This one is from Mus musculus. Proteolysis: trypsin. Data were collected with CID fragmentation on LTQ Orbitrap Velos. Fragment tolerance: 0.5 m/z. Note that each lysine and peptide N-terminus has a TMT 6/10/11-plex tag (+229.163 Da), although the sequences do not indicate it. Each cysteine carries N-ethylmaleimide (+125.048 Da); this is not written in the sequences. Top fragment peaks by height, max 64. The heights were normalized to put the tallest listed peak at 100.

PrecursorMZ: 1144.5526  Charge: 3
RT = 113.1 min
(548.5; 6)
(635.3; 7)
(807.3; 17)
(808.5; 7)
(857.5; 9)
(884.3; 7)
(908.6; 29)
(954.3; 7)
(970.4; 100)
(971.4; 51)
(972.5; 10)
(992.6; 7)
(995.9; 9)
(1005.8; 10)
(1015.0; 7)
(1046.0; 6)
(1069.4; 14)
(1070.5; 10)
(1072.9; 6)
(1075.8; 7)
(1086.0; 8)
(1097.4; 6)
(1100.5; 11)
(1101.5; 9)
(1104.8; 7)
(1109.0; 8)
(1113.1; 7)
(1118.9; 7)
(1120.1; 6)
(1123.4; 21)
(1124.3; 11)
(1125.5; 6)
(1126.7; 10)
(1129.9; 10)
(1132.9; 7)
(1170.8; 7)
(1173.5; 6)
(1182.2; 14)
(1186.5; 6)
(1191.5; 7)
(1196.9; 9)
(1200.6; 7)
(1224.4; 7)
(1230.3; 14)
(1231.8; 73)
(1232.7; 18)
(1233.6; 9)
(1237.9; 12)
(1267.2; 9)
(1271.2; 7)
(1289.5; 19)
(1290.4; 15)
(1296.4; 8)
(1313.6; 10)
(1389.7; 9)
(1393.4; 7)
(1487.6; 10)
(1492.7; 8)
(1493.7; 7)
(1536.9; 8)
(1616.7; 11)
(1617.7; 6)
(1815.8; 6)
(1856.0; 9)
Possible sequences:
#1 ALEDAQIPYSAVEQACVGYVYGDSTSGQR, probability 90%
Modifications: only the fixed ones
Precursor mass error: +4.9 ppm
Explained intensity: 47%
Backbone bonds with an ion: 9 of 28
Protein: Sterol carrier protein 2 (Scp2, P32020)
Location: 46-74
Taxon: Mus musculus
Identified fragments:
- y6, 635.3
- y8 +GD, 807.3
- y10 +VY, 1069.4
- y12 +GY, 1289.5
- b6, 857.5
- b9 +IPY, 1230.3
- b12 +SAV, 1487.6
- b18(2+), 1100.5
- b19(2+) +Y, 1182.2
- b21(2+) +VY, 1313.6
- b26(2+), 1536.9
- y16(2+) or b15(2+), 908.6
- y9 or b7, 970.4
- b20(2+) or y22(2+), 1231.8
- b13 or y14, 1616.7
- y8 isotope, 808.5
- y10 isotope, 1070.5
- y12 isotope, 1290.4